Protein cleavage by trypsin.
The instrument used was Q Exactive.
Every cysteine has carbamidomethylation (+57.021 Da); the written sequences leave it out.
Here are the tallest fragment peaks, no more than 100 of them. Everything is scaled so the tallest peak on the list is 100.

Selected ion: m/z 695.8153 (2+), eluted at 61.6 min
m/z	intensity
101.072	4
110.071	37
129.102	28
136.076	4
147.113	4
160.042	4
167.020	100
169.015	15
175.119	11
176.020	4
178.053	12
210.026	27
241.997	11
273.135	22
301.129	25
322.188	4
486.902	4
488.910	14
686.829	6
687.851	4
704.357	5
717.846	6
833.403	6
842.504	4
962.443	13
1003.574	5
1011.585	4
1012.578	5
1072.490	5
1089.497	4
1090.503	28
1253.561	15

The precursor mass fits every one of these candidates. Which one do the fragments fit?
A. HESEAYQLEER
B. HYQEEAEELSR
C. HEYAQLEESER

Option B. Number of matched b and y ions: 2 for A, 7 for B and 2 for C.

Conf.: firm, 99%
Annotated peaks: 101.07 (imm. Q), 110.07 (imm. H), 136.08 (imm. Y), 175.12 (y1), 273.14 (a2), 301.13 (b2), 704.36 (y6), 833.40 (y7), 962.44 (y8), 1072.49 (y9-H2O), 1090.50 (y9), 1253.56 (y10)